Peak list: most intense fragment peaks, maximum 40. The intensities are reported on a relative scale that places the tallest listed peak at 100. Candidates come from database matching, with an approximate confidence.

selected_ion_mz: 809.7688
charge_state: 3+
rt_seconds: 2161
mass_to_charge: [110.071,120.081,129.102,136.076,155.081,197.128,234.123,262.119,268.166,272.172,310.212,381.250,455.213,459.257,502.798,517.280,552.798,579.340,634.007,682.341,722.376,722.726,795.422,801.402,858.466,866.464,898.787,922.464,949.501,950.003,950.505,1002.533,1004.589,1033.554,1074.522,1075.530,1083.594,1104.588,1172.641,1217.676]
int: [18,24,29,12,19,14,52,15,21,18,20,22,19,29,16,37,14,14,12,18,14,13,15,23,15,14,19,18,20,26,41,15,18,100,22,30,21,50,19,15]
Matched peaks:
- y2, 272.17
- y5, 579.34
- y10, 1033.55
- y10^2, 517.28
- y11, 1104.59
- y11^2, 552.80
- y12, 1217.68
- y18^2, 950.00
- y21^2, 1083.59
- y21^3, 722.73
- b2, 262.12
- a2, 234.12
- internal-PG, 155.08
- internal-VP, 197.13
- internal-PGL, 268.17
- internal-GLPL, 381.25
- internal-PLED, 455.21
- internal-PLEDVQ, 682.34
- immonium H, 110.07
- immonium F, 120.08
- y18^2+i, 950.51
Likeliest peptide: NFPGLPLEDVQIAPGSNVHAVPR
Confidence: 90%
Modified residues: none
Molecular formula: C109H171N31O32
Matched intensity: 61%
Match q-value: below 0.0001
Protein's organism: Akkermansia muciniphila
Neutral mass: 2426.285 Da
Stretches of unproven order: N1-F2, P3-L5, P6-Q11, P14-V18, H19-V21, P22-R23

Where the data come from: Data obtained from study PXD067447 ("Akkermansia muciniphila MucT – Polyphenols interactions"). The material is from Akkermansia muciniphila ATCC BAA-835. Experimental condition: strain: MucT (ATCC BAA-835); material: cells; medium: basal medium; treatment: vehicle control; time: 21 h. Digestion protease: trypsin. The instrument in this experiment was Orbitrap Exploris 480; ions were fragmented by HCD.